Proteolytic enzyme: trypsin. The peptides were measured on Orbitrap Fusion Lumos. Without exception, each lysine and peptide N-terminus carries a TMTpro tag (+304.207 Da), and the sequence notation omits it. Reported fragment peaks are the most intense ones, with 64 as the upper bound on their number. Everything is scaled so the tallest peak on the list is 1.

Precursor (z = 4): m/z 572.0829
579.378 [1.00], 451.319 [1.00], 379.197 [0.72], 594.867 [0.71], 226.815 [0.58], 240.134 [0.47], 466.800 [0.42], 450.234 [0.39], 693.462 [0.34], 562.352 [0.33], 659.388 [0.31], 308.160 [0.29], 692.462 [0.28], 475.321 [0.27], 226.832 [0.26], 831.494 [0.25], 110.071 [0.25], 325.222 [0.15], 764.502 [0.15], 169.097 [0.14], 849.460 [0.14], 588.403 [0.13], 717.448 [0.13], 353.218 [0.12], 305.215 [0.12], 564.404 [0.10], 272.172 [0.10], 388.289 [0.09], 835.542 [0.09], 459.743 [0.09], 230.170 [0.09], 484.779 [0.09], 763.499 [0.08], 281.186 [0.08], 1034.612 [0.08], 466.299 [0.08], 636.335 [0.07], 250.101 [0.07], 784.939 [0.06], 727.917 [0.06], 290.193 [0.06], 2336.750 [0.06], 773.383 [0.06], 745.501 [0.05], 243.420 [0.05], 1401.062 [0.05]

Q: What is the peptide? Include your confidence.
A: GIIENHEPLREELK
Conf.: firm, 99%
Next best: -

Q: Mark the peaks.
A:
m/z 451.319: y1
m/z 564.404: y2
m/z 594.867: y7++
m/z 659.388: y8++
m/z 727.917: y9++
m/z 784.939: y10++
m/z 849.460: y11++
m/z 475.321: b2
m/z 588.403: b3
m/z 717.448: b4
m/z 831.494: b5
m/z 484.779: b6++
m/z 110.071: imm H
m/z 305.215: whole tag

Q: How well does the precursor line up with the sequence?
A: m/z calculated: 572.0832. Resulting error: -0.5 ppm.

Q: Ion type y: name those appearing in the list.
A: y1, y2, y7, y8, y9, y10 and y11.

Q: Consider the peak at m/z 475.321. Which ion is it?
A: Peak at m/z 475.321, assigned b2: the first 2 residues (GI), charge 1+.